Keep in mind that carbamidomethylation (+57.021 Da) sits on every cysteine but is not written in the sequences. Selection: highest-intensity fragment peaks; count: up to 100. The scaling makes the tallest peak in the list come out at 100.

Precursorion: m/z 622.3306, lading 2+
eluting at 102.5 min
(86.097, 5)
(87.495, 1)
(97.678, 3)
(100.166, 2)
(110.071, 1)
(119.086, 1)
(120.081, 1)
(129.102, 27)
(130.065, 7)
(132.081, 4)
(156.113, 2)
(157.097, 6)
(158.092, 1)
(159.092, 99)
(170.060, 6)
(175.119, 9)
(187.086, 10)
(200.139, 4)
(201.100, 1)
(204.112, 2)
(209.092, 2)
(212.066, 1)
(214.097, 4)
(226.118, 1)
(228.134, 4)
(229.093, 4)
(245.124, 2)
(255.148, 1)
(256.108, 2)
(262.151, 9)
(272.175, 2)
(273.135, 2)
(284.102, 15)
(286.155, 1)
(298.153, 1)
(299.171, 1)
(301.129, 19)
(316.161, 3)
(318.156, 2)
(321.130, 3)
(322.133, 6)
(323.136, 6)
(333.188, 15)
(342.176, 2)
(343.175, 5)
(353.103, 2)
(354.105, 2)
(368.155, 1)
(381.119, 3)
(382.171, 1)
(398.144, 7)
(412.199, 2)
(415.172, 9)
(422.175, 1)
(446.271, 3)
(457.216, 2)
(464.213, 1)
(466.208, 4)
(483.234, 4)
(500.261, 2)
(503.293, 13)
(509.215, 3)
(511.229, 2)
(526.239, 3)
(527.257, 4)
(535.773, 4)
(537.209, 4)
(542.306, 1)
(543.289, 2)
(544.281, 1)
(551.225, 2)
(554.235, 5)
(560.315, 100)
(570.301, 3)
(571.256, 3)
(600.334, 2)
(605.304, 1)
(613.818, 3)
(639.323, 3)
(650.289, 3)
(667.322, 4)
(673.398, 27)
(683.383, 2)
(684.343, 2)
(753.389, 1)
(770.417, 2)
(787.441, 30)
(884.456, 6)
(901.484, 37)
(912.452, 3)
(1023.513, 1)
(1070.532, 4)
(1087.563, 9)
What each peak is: 560.315 y6; 159.092 imm. W; 901.484 y9; 787.441 y8; 673.398 y7; 129.102 a2; 301.129 int(WN); 333.188 y3; 503.293 y5; 1087.563 y10; 415.172 int(WNN); 175.119 y1; 262.151 y2; 157.097 b2; 884.456 y9-NH3; 86.097 imm. L/I; 554.235 b5-NH3; 343.175 b3; 229.093 int(NN); 667.322 b6-NH3; 1070.532 y10-NH3; 228.134 int(NI); 535.773 y10-NH3++; 200.139 int(NI-CO); 613.818 precursor-NH3++; 446.271 y4; 571.256 b5; 316.161 y3-NH3; 457.216 b4; 245.124 y2-NH3; 684.343 b6; 342.176 int(NNI); 770.417 y8-NH3; 273.135 int(WN-CO); 543.289 y6-NH3; 542.306 y6-H2O; 158.092 y1-NH3; 286.155 int(VW); 299.171 int(GGIA); 544.281 y10++
Candidate: GVWNNIGGIASR
Confidence: very high
Monoisotopic mass: 1242.6469 Da
Bond coverage: 10 of 11
Protein: Dead/DEAH box helicase-like protein (LtaPh_0908600, A0A640KF27)
Location: 734-745
Organism: Leishmania tarentolae
Residues the ladder does not order: G1-V2

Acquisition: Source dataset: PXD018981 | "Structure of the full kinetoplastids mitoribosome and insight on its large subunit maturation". The study's record names Leishmania tarentolae and Trypanosoma cruzi cruzi. enzyme=trypsin. Fragmentation was carried out by HCD, with Q Exactive as the instrument.